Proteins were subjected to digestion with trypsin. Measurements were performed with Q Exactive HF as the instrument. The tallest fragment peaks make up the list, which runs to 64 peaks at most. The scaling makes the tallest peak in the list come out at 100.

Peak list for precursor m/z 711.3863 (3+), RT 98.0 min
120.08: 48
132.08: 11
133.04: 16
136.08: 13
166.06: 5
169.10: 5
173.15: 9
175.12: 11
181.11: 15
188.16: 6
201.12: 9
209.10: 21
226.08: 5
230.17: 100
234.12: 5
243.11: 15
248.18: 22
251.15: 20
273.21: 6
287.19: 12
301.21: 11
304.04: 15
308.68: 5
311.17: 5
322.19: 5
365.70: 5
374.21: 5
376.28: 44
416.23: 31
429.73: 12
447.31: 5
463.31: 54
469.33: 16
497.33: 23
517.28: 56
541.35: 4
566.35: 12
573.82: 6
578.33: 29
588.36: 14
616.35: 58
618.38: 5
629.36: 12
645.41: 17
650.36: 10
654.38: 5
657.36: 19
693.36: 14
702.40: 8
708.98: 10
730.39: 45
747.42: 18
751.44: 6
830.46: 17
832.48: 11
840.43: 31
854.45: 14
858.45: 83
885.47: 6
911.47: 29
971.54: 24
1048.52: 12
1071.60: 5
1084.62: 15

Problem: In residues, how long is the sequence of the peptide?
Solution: Residues: 15.

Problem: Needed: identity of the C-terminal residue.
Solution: Lysine (K).

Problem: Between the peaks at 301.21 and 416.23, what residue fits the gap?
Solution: The separation is 115.02, consistent with aspartate (D) at residue mass 115.03.

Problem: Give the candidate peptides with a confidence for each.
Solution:
#1 [TMT6plex]-ADTVNQILHAFDDSK[TMT6plex], 99%

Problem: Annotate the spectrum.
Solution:
376.28,y1
463.31,y2
578.33,y3
693.36,y4
840.43,y5
911.47,y6
1048.52,y7
301.21,b1
416.23,b2
517.28,b3
616.35,b4
730.39,b5
858.45,b6
971.54,b7
1084.62,b8
273.21,a1
588.36,a4
702.40,a5
830.46,a6
181.11,int HA-CO
201.12,int TV
209.10,int HA
243.11,int NQ
251.15,int LH
322.19,int LHA
120.08,imm F
230.17,intact tag

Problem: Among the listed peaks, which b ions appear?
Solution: b1, b2, b3, b4, b5, b6, b7 and b8.